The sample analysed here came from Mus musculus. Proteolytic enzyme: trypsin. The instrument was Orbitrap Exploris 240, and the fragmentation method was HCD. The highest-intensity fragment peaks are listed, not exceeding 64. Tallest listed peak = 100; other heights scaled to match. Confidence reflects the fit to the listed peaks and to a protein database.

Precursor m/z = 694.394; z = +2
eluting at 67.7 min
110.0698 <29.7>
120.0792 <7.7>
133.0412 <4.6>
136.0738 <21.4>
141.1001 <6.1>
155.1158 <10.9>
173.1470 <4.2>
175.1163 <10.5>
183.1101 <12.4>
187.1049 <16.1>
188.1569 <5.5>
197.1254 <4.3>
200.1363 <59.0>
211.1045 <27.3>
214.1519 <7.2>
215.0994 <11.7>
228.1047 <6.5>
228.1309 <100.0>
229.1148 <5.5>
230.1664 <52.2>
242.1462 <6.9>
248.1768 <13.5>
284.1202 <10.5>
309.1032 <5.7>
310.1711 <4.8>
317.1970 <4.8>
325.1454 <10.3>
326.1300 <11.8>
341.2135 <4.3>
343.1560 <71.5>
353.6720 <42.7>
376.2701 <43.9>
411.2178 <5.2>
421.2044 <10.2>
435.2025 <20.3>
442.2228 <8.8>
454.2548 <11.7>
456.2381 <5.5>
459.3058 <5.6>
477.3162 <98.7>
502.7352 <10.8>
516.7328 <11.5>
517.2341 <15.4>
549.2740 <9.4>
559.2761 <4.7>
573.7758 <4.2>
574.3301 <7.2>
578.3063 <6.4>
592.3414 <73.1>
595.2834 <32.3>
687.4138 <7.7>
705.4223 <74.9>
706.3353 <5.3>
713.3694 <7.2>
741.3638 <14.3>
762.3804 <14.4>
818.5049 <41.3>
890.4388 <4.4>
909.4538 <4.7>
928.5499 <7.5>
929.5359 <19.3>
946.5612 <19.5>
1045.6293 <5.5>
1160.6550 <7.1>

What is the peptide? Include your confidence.
NLDVQLLDTK[TMT6plex]
Probability: 99%

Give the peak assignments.
187.1049,internal DV-CO
200.1363,a2
211.1045,b2-NH3
214.1519,internal QL-CO
215.0994,internal DV
228.1309,b2
229.1148,internal LD
230.1664,cleaved tag
242.1462,internal QL
325.1454,b3-H2O
326.1300,b3-NH3
341.2135,internal VQL
343.1560,b3
376.2701,y1
442.2228,b4
456.2381,internal LDVQ
459.3058,y2-H2O
477.3162,y2
574.3301,y3-H2O
592.3414,y3
687.4138,y4-H2O
705.4223,y4
818.5049,y5
928.5499,y6-H2O
929.5359,y6-NH3
946.5612,y6
1045.6293,y7
1160.6550,y8

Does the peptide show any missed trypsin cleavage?
Zero missed sites.

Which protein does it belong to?
Nucleoprotein TPR (Tpr, F6ZDS4), residues 942 to 951.